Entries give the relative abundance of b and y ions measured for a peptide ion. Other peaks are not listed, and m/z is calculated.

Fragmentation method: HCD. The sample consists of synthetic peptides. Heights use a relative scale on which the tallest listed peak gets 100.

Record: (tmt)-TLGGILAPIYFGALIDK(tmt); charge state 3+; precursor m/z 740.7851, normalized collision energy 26
[359.239] 2 y4^2
[376.276] 27 y1
[491.303] 93 y2
[496.803] 4 y7^2
[604.387] 88 y3
[671.429] 12 b5
[683.403] 12 y10^2
[718.921] 2 y11^2
[784.513] 18 b6
[788.508] 12 y5
[845.529] 35 y6
[855.550] 100 b7
[992.598] 16 y7
[1065.687] 34 b9
[1155.661] 7 y8
[1228.750] 14 b10
[1365.798] 5 y10
[1375.819] 2 b11
[1503.877] 3 b13

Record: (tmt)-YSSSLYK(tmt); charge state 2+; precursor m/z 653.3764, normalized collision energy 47
[376.276] 100 y1
[393.234] 92 b1
[480.266] 50 b2
[539.339] 55 y2
[567.298] 48 b3
[652.423] 12 y3
[654.330] 80 b4
[767.414] 25 b5
[826.487] 7 y5
[913.519] 12 y6
[930.477] 6 b6

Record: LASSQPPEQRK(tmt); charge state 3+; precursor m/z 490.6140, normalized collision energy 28
[185.128] 15 b2
[272.160] 3 b3
[330.721] 2 y3^2
[443.769] 4 y5^2
[487.251] 2 b5
[492.295] 86 y6^2
[556.325] 10 y7^2
[599.841] 16 y8^2
[643.357] 100 y9^2
[678.875] 31 y10^2

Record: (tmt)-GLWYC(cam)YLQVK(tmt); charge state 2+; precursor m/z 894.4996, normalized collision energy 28
[376.276] 100 y1
[400.276] 43 b2
[475.344] 43 y2
[586.355] 45 b3
[603.403] 35 y3
[749.418] 31 b4
[879.550] 17 y5
[909.449] 29 b5
[1039.581] 27 y6
[1185.596] 28 b7
[1202.644] 40 y7
[1313.655] 38 b8
[1388.723] 31 y8
[1412.723] 33 b9

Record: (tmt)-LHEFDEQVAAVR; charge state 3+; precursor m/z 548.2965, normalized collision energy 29
[175.119] 11 y1
[240.660] 16 b2^2
[258.169] 2 y5^2
[274.187] 6 y2
[305.182] 52 b3^2
[322.198] 1 y6^2
[343.254] 8 b1
[345.224] 17 y3
[378.716] 23 b4^2
[416.262] 86 y4
[436.229] 100 b5^2
[480.313] 38 b2
[500.750] 55 b6^2
[515.330] 65 y5
[517.767] 2 y9^2
[564.780] 85 b7^2
[609.356] 33 b3
[614.314] 14 b8^2
[643.389] 37 y6
[649.833] 5 b9^2
[650.818] 2 y11^2
[685.351] 2 b10^2
[756.424] 9 b4
[772.431] 24 y7
[871.451] 15 b5
[887.458] 32 y8
[1000.494] 14 b6
[1034.526] 11 y9
[1128.552] 7 b7
[1163.569] 2 y10

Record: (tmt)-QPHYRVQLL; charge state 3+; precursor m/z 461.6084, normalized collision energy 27
[132.102] 21 y1
[245.186] 9 y2
[296.674] 13 b3^2
[358.229] 11 b1
[378.206] 1 b4^2
[455.282] 2 b2
[505.790] 7 b6^2
[513.298] 2 y8^2
[569.820] 100 b7^2
[592.340] 2 b3
[626.362] 47 b8^2
[628.414] 4 y5
[791.477] 14 y6
[928.536] 1 y7

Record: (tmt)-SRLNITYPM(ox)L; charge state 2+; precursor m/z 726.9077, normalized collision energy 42
[132.102] 9 y1
[279.137] 57 y2
[317.202] 7 b1
[376.190] 76 y3
[407.261] 18 b5^2
[457.785] 100 b6^2
[473.303] 25 b2
[539.316] 64 b7^2
[587.843] 32 b8^2
[661.360] 3 b9^2
[700.430] 30 b4
[813.514] 14 b5
[914.562] 43 b6
[1077.625] 32 b7

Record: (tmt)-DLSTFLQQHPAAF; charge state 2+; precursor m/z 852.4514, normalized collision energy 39
[166.086] 16 y1
[237.123] 12 y2
[308.160] 3 y3
[345.197] 61 b1
[405.213] 18 y4
[458.281] 27 b2
[545.313] 32 b3
[646.361] 65 b4
[650.348] 5 b9^2
[698.875] 2 b10^2
[734.393] 4 b11^2
[793.429] 100 b5
[906.513] 61 b6
[1034.572] 41 b7
[1162.631] 20 b8

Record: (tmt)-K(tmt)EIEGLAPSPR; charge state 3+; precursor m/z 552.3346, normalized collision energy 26
[175.119] 15 y1
[228.632] 3 y4^2
[272.172] 8 y2
[294.218] 11 b1^2
[358.739] 66 b2^2
[415.281] 50 b3^2
[456.257] 28 y4
[479.802] 58 b4^2
[508.313] 22 b5^2
[527.294] 16 y5
[564.855] 45 b6^2
[600.374] 100 b7^2
[692.416] 64 b9^2
[697.399] 31 y7
[740.942] 11 b10^2
[826.442] 31 y8
[939.526] 21 y9
[1068.568] 9 y10
[1199.740] 5 b7